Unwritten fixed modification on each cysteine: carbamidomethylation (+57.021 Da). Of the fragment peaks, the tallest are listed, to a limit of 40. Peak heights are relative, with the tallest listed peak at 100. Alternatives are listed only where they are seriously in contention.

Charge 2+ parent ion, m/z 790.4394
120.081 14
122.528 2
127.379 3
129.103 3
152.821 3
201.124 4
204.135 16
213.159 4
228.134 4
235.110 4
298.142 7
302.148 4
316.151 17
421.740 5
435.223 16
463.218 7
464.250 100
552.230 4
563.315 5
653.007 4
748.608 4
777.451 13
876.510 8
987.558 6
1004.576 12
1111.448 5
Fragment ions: y(2)+ = 204.135, y(4)+ = 464.250, y(5)+ = 563.315, y(7)+ = 777.451, y(9)+ = 1004.576, b(2)+ = 201.124, b(3)+ = 316.151, b(4)+ = 463.218, y(1)-H2O+ = 129.103, y(9)-NH3+ = 987.558, b(3)-H2O+ = 298.142, a(4)+ = 435.223, internal-LV = 213.159, internal-QV = 228.134, Imm-F = 120.081
What it could be:
* LSDFLQVTLVPYGK, probability 0.99
PTMs: none; Elemental formula: C75H118N16O21; Theoretical neutral mass: 1578.8657 Da; Mass error: -0.9 ppm; Bond coverage: 8 of 13; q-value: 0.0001; Source protein: GILT-like protein 1 (LOC113496379, A0A7E5VSQ1); Position in protein: 85-98; Organism: Trichoplusia ni; Precursor neutral mass: 1578.864 Da

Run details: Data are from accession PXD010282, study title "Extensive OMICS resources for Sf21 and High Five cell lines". Species listed for the study: Spodoptera frugiperda and Trichoplusia ni. Recorded for this sample: strain: High Five; material: cells; extract: tryptic peptides, high pH reversed-phase prefractionated; method: MaxQuant Andromeda peak list, HCD FTMS. The protease used was trypsin. The peak lists were processed by MaxQuant, which moves fragments of known charge to their 1+ m/z.